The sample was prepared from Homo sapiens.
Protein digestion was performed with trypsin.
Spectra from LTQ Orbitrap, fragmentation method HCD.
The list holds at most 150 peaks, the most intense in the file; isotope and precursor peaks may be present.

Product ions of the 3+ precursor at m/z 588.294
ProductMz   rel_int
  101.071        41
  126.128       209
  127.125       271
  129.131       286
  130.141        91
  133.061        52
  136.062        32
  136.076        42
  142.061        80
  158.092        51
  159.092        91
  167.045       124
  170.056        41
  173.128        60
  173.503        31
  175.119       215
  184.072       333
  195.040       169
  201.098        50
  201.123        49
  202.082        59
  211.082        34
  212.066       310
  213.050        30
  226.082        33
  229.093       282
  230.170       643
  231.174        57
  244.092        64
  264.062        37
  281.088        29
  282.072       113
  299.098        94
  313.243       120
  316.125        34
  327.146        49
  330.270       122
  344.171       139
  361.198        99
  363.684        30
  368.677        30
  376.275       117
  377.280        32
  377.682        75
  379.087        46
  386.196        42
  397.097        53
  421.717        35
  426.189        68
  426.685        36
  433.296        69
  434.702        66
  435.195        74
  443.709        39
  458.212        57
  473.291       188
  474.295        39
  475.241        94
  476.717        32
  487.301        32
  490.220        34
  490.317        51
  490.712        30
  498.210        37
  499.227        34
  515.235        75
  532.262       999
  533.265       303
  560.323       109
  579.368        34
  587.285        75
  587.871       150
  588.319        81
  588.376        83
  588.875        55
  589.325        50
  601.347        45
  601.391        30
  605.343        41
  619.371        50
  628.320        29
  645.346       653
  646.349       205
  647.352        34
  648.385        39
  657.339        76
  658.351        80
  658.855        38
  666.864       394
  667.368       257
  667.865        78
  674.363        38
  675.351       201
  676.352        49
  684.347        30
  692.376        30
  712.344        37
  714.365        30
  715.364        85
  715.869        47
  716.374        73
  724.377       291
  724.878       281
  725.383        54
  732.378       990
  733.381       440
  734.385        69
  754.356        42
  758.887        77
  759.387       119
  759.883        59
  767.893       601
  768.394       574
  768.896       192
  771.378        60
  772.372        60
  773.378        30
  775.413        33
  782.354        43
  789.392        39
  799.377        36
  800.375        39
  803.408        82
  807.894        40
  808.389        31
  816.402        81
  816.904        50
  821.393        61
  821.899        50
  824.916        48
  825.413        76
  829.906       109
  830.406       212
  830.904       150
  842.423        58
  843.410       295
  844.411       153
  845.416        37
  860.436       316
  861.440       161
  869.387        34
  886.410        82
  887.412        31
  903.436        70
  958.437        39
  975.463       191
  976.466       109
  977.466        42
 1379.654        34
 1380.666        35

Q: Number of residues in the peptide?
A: A total of 13 residues.

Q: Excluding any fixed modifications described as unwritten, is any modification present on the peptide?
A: Yes (a TMT 6/10/11-plex tag on K5).

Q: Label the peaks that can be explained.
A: 175.119 y1; 361.198 y2; 475.241 y3; 532.262 y4; 645.346 y5; 732.378 y6; 860.436 y7; 975.463 y8; 666.864 y9²⁺; 724.377 y10²⁺; 767.893 y11²⁺; 824.916 y12²⁺; 229.093 b2; 316.125 b3; 903.436 b6; 158.092 y1-NH3; 344.171 y2-NH3; 458.212 y3-NH3; 515.235 y4-NH3; 628.320 y5-NH3; 714.365 y6-H2O; 842.423 y7-H2O; 843.410 y7-NH3; 421.717 y7-H2O²⁺; 958.437 y8-NH3; 658.351 y9-NH3²⁺; 758.887 y11-H2O²⁺; 759.387 y11-NH3²⁺; 816.402 y12-NH3²⁺; 211.082 b2-H2O; 212.066 b2-NH3; 299.098 b3-NH3; 771.378 b5-NH3; 386.196 b5-NH3²⁺; 886.410 b6-NH3; 443.709 b6-NH3²⁺; 201.098 a2; 173.128 internal-SL-CO; 184.072 internal-NS-H2O; 201.123 internal-SL; 202.082 internal-NS; 244.092 internal-DQ; 473.291 internal-DK[TMT6plex]; 560.323 internal-SDK[TMT6plex]; 588.319 internal-DK[TMT6plex]D; 601.347 internal-K[TMT6plex]DQ; 674.363 internal-NSDK[TMT6plex]; 675.351 internal-SDK[TMT6plex]D; 716.374 internal-DK[TMT6plex]DQ; 101.071 imm(Q); 159.092 imm(W); 230.170 whole tag; 126.128 reporter ion; 127.125 reporter ion; 129.131 reporter ion; 130.141 reporter ion; 231.174 whole tag+i; 474.295 internal-DK[TMT6plex]+i; 533.265 y4+i; 589.325 internal-DK[TMT6plex]D+i; 646.349 y5+i; 647.352 y5+2i; 658.855 y9-NH3²⁺+i; 667.368 y9²⁺+i; 667.865 y9²⁺+2i; 676.352 internal-SDK[TMT6plex]D+i; 724.878 y10²⁺+i; 725.383 y10²⁺+2i; 733.381 y6+i; 734.385 y6+2i; 759.883 y11-NH3²⁺+i; 768.394 y11²⁺+i; 768.896 y11²⁺+2i; 816.904 y12-NH3²⁺+i; 825.413 y12²⁺+i; 844.411 y7-NH3+i; 845.416 y7-NH3+2i; 861.440 y7+i; 887.412 b6-NH3+i; 976.466 y8+i; 977.466 y8+2i

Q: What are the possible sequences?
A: NNSDK[TMT6plex]DQSLGNWR
Est. probability: 0.99

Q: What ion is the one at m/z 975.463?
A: Ion y8 is the peak at m/z 975.463: the last 8 residues (DQSLGNWR), charge 1+.

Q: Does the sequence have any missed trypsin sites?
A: Yes: after K5 (1 in all).

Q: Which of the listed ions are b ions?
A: b2, b3 and b6.

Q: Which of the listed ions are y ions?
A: y1, y2, y3, y4, y5, y6, y7, y8, y9, y10, y11 and y12.